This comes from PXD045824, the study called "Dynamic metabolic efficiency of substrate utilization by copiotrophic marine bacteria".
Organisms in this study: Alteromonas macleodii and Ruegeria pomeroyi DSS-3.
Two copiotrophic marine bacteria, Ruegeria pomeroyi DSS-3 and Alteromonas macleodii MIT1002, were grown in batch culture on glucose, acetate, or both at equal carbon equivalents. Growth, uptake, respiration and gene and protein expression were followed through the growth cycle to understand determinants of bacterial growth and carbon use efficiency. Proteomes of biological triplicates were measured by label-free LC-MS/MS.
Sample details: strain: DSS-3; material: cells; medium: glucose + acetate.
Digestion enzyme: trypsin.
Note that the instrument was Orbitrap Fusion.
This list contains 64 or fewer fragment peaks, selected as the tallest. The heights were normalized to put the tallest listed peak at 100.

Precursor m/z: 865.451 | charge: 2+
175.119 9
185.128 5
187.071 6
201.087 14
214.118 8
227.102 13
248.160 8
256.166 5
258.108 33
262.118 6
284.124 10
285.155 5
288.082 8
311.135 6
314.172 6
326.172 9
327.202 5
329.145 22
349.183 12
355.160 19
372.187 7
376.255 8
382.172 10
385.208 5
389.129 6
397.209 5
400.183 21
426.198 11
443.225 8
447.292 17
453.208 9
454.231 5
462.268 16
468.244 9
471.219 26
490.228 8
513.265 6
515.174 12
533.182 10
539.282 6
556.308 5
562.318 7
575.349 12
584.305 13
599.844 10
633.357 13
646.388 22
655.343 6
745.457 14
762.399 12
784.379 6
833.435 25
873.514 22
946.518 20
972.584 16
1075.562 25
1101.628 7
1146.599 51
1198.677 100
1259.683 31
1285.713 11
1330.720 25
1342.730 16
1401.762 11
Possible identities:
1. AGEAAALAELAEADAKTK | near certain, 99%
Calculated monoisotopic mass: 1728.8894 Da; Backbone bonds with an ion: 14 of 17; Organism: Ruegeria pomeroyi; Observed mass: 1728.887 Da; Order taken from the database: A1-E3, T17-K18
Assigned peaks: 185.128 -> internal AL | 187.071 -> internal GE | 201.087 -> internal EA | 214.118 -> internal AAA | 248.160 -> y2 | 256.166 -> internal AAL | 258.108 -> b3 | 311.135 -> b4-H2O | 314.172 -> internal LAE | 327.202 -> internal AAAL | 329.145 -> b4 | 372.187 -> a5 | 376.255 -> y3 | 382.172 -> b5-H2O | 385.208 -> internal ALAE | 400.183 -> b5 | 443.225 -> a6 | 447.292 -> y4 | 453.208 -> b6-H2O | 471.219 -> b6 | 556.308 -> a7 | 562.318 -> y5 | 584.305 -> b7 | 633.357 -> y6 | 655.343 -> b8 | 762.399 -> y7 | 784.379 -> b9 | 833.435 -> y8 | 946.518 -> y9 | 1075.562 -> y10 | 1146.599 -> y11 | 1259.683 -> y12 | 1330.720 -> y13 | 1401.762 -> y14
Probable co-eluting peptide: DGDTGSPEVQVAILSSR [z=2] - 175.119 -> y1 | 288.082 -> b3 | 349.183 -> y3 | 389.129 -> b4 | 462.268 -> y4 | 533.182 -> b6 | 575.349 -> y5 | 646.388 -> y6 | 745.457 -> y7 | 873.514 -> y8 | 972.584 -> y9 | 1101.628 -> y10 | 1198.677 -> y11 | 1285.713 -> y12 | 1342.730 -> y13